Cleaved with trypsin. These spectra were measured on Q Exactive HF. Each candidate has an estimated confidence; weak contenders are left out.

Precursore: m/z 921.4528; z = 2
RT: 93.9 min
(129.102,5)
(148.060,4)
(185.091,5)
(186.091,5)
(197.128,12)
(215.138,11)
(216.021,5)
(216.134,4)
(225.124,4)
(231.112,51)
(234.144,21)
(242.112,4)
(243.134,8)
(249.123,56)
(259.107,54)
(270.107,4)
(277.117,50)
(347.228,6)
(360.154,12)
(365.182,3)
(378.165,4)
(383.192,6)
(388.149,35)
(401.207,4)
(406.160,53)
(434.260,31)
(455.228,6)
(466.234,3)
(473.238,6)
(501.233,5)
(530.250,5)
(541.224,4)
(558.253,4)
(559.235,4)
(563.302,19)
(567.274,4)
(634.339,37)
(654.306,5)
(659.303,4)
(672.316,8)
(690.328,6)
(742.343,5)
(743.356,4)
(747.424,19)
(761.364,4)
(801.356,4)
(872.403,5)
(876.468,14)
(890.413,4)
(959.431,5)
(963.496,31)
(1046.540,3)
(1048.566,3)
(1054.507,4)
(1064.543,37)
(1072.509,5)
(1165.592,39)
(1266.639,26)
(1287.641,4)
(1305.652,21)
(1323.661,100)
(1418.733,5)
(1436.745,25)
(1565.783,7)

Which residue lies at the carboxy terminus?
That is lysine (K).

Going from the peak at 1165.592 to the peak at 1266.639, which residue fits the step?
Observed 101.047, residue mass 101.048, matched to threonine (T).

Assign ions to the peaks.
y2 +SK at 234.144; y3 +I at 347.228; y4 +S at 434.260; y5 +E at 563.302; y6 +A at 634.339; y7 +I at 747.424; y8 +E at 876.468; y9 +S at 963.496; y10 +T at 1064.543; y11 +T at 1165.592; y12 +T at 1266.639; y13 +G at 1323.661; y14 +I at 1436.745; y15 +E at 1565.783; b2 +EF at 277.117; b3 +E at 406.160; y1-H2O at 129.102; y2-H2O at 216.134; y10-H2O at 1046.540; y13-H2O at 1305.652; y14-H2O at 1418.733; b2-H2O at 259.107; b3-H2O at 388.149; b4-H2O at 501.233; b5-H2O at 558.253; b6-H2O at 659.303; a2 at 249.123; a3 at 378.165; int EI-CO at 215.138; int EI-H2O at 225.124; int EI at 243.134

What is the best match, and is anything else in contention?
1. EFEIGTTTSEIAESISK	confident, 99%

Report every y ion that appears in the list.
y2, y3, y4, y5, y6, y7, y8, y9, y10, y11, y12, y13, y14 and y15.

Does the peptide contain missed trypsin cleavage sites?
The peptide contains none.

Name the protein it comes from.
Threonine--tRNA ligase (thrS, Q8DT12), residues 13 to 29.

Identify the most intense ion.
Ion y13 is the peak at m/z 1323.661: the last 13 residues (GTTTSEIAESISK), charge 1+.